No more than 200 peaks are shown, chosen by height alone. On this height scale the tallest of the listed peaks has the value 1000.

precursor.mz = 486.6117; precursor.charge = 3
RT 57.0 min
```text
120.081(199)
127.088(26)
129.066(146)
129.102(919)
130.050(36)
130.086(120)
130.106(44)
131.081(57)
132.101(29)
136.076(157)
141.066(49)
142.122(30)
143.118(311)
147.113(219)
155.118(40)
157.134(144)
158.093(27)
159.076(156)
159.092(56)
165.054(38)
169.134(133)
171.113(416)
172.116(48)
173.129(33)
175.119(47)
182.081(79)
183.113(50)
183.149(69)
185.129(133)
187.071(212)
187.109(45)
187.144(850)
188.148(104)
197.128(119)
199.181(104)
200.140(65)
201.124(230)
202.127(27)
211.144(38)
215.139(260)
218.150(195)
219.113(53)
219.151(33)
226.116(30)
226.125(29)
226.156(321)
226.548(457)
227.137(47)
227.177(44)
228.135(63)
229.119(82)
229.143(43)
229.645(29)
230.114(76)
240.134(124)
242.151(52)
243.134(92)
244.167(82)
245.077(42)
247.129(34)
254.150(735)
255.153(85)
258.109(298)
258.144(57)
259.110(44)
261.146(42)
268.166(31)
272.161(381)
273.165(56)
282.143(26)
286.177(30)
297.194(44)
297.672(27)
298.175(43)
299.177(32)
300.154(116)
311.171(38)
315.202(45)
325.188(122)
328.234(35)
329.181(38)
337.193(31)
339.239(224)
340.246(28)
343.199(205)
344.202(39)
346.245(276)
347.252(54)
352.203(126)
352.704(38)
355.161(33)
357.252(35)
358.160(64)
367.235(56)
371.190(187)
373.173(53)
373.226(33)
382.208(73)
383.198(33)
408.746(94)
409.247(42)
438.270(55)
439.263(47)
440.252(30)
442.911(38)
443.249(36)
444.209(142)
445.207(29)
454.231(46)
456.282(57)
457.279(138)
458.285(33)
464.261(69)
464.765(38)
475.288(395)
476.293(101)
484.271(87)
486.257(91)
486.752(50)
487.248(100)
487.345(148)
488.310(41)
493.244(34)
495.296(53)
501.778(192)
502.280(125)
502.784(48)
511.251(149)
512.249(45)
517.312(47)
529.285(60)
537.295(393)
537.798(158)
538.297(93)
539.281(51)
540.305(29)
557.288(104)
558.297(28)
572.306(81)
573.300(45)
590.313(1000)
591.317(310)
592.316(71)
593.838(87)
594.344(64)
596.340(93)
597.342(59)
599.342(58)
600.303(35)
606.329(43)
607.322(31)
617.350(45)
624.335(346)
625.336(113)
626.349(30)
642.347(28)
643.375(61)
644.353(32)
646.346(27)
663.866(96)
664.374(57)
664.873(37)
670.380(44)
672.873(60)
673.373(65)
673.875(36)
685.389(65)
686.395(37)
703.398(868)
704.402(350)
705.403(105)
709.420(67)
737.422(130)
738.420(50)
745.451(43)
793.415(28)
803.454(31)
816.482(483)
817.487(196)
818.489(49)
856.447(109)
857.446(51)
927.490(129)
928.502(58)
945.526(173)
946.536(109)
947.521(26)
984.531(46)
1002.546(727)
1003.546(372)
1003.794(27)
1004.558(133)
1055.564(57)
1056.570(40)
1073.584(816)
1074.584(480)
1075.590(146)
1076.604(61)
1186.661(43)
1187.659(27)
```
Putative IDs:
  LGTIAGELLDEKAK - very strong
Molecular formula: C64H112N16O22
Calculated monoisotopic mass: 1456.8137 Da
Error: -0.3 ppm
Share of listed intensity explained: 77%
Bonds covered: 13 of 13
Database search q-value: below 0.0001
Source protein: CRISPR system single-strand-specific deoxyribonuclease Cas10/Csm1 (subtype III-A) (Ferpe_1554, H9UDM8)
Observed mass: 1456.813 Da
Peak identities: 590.313 -> y5 | 129.102 -> y1-H2O | 703.398 -> y6 | 187.144 -> internal TI-CO | 1073.584 -> y10 | 254.150 -> b3-H2O | 1002.546 -> y9 | 816.482 -> y7 | 1074.584 -> y10 iso1 | 171.113 -> b2 | 475.288 -> y4 | 537.295 -> y10 2+ | 272.161 -> b3 | 1003.546 -> y9 iso1 | 704.402 -> y6 iso1 | 624.335 -> b7-H2O | 143.118 -> a2 | 591.317 -> y5 iso1 | 258.109 -> internal AGE | 346.245 -> y3 | 215.139 -> internal TI | 201.124 -> y2-NH3 | 147.113 -> y1 | 187.071 -> internal GE | 343.199 -> y6-H2O 2+ | 817.487 -> y7 iso1 | 218.150 -> y2 | 501.778 -> y9 2+ | 371.190 -> internal IAGE | 945.526 -> y8 | 537.798 -> y10 2+ iso1 | 159.076 -> internal GT | 129.066 -> internal AG | 1075.590 -> y10 iso2 | 157.134 -> internal IA-CO | 444.209 -> internal DEKA | 457.279 -> y4-H2O | 185.129 -> internal IA | 1004.558 -> y9 iso2 | 737.422 -> b8-H2O | 352.203 -> y6 2+ | 502.280 -> y9 2+ iso1 | 240.134 -> internal EK-H2O | 130.086 -> y1-NH3 | 197.128 -> internal TI-H2O | 300.154 -> internal GEL | 625.336 -> b7-H2O iso1 | 946.536 -> y8 iso1 | 705.403 -> y6 iso2 | 199.181 -> internal LL-CO | 188.148 -> internal TI-CO iso1 | 476.293 -> y4 iso1 | 663.866 -> y13-H2O 2+ | 408.746 -> y7 2+ | 538.297 -> y10 2+ iso2 | 243.134 -> internal EL | 486.257 -> internal LDEK | 593.838 -> y11 2+ | 255.153 -> b3-H2O iso1 | 244.167 -> a3 | 229.119 -> internal LD | 572.306 -> y5-H2O | 592.316 -> y5 iso2 | 464.261 -> y8-H2O 2+ | 673.373 -> y13 2+ iso1 | 685.389 -> y6-H2O | 200.140 -> y2-H2O | 358.160 -> internal LDE | 594.344 -> y11 2+ iso1 | 672.873 -> y13 2+ | 131.081 -> internal GT-CO | 258.144 -> internal EK | 1055.564 -> y10-H2O | 456.282 -> b5 | 273.165 -> b3 iso1 | 367.235 -> b4-H2O | 438.270 -> b5-H2O | 347.252 -> y3 iso1 | 373.173 -> internal DEK | 495.296 -> b6-H2O | 242.151 -> internal IAG | 738.420 -> b8-H2O iso1 | 141.066 -> internal GT-H2O | 818.489 -> y7 iso2 | 502.784 -> y9 2+ iso2 | 172.116 -> b2 iso1 | 984.531 -> y9-H2O | 227.177 -> internal LL | 130.106 -> y1-H2O iso1 | 259.110 -> internal AGE iso1 | 229.143 -> y4-H2O 2+ | 1186.661 -> y11 | 245.077 -> internal DE | 409.247 -> y7 2+ iso1 | 1056.570 -> y10-H2O iso1 | 352.704 -> y6 2+ iso1 | 329.181 -> internal EKA | 311.171 -> internal EKA-H2O | 464.765 -> y8-H2O 2+ iso1 | 686.395 -> y6-H2O iso1 | 673.875 -> y13 2+ iso2 | 328.234 -> y3-H2O | 355.161 -> internal DEK-H2O | 458.285 -> y4-H2O iso1 | 268.166 -> internal TIA-H2O | 286.177 -> internal TIA | 642.347 -> b7 | 202.127 -> y2-NH3 iso1 | 1187.659 -> y11 iso1 | 282.143 -> internal GEL-H2O

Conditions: Source organism: Fervidobacterium pennivorans DSM 9078. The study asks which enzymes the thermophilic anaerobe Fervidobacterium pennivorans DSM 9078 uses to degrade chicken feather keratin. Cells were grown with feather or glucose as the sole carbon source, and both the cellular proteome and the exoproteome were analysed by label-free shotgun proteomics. Sample details: strain: DSM 9078; genome: CP003260. Cleavage enzyme: trypsin. The measurements were made on Orbitrap Exploris 480.